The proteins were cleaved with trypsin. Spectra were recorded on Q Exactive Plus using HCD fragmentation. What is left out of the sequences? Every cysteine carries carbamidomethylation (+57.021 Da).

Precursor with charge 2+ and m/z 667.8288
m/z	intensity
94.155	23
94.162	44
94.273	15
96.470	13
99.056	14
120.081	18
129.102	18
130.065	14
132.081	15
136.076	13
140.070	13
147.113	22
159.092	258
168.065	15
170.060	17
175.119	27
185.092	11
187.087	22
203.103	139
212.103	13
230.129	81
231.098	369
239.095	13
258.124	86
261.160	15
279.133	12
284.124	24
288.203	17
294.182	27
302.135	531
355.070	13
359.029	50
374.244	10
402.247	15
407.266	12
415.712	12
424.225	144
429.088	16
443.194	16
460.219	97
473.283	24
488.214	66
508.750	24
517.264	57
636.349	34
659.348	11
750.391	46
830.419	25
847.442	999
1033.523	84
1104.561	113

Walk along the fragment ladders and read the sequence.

Precursor (2+) at m/z 667.8288: neutral mass 1333.643 Da.

y ions in order from the C-terminus, measured from water plus a proton (19.018):
y1 175.119: +156.101 = R
y2 288.203: +113.084 = L/I
y3 402.247: +114.044 = N
y4 473.283: +71.036 = A
y5 636.349: +163.066 = Y
y6 750.391: +114.042 = N
y7 847.442: +97.051 = P
y8 1033.523: +186.081 = W
y9 1104.561: +71.038 = A
From the end of the y ladder to the whole peptide (MH+): 230.09 = perhaps E + T, or M + V (order unknown)

b-ion series, N-terminus onward, starting at 1.007 (a proton):
b2 231.098: +230.091 = perhaps E + T, or M + V (order unknown)
b3 302.135: +71.037 = A
b4 488.214: +186.079 = W

That gives [230.091 Da]AWPNYANLR; these steps do not settle the rest. Mass does not tell L from I, so L stands for either.

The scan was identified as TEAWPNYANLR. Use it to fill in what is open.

TE accounts for the 230.091 gap (calc. 230.090).
Total: 1333.641 Da calculated, 1333.643 Da from the precursor.

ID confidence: 99%
Annotated peaks: imm. Y at 136.076, imm. W at 159.092, y1 at 175.119, a2 at 203.103, PN internal at 212.103, AW-CO internal at 230.129, b2 at 231.098, AW internal at 258.124, b3-H2O at 284.124, y2 at 288.203, b3 at 302.135, y3 at 402.247, y7-NH3 2+ at 415.712, y7 2+ at 424.225, a4 at 460.219, y4 at 473.283, b4 at 488.214, y8-NH3 2+ at 508.750, y8 2+ at 517.264, y5 at 636.349, y6 at 750.391, y7-NH3 at 830.419, y7 at 847.442, y8 at 1033.523, y9 at 1104.561